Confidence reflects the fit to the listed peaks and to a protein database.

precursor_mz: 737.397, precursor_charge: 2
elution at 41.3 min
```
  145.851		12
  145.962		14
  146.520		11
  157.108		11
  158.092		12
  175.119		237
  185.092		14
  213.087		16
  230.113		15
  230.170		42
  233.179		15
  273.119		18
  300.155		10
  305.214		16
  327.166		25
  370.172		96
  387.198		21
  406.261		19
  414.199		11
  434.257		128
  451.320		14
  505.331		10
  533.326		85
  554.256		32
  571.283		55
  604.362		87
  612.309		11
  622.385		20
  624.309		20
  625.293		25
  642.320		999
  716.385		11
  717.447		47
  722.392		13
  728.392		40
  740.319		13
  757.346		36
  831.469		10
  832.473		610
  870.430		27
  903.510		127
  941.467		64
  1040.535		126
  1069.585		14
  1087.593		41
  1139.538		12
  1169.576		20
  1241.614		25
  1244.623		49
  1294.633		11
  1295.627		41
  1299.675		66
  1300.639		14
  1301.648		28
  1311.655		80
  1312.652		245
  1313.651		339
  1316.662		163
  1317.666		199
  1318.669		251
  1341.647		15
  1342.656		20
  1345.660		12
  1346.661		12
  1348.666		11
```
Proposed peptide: (tmtpro)-EVALDAPSPDR
P(correct): 99%
Elemental formula: C57[13C]7H105N15[15N]2O22
Monoisotopic mass: 1472.7796 Da
Intensity explained: 64%
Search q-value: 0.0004
From protein: Complex I intermediate-associated protein 30, mitochondrial (Ndufaf1, Q9CWX2)
Organism: Mus musculus
Residues whose order the peaks leave open: P7-S8, P9-D10
Annotated peaks: y1 175.119; y3 387.198; y5 571.283; y6 642.320; y7 757.346; y8 870.430; y9 941.467; y10 1040.535; b1 434.257; b2 533.326; b3 604.362; b4 717.447; b5 832.473; b6 903.510; b8 1087.593; b10 1299.675; y1-18 157.108; y1-17 158.092; y2-17 273.119; y3-17 370.172; y5-17 554.256; y6-18 624.309; y6-17 625.293; y7-17 740.319; b8-18 1069.585; a1 406.261; a2 505.331; precursor-18^2+ 728.392; internal-PS 185.092; internal-PD 213.087; internal-ALD 300.155; tag ion 305.214

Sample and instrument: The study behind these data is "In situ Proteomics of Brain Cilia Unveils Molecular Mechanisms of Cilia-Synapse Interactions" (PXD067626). Sample source (organism): Mus musculus. Experimental condition: extract: streptavidin-enriched biotinylated proteins; fraction: fraction 1. Protease: trypsin. Fragmentation = HCD.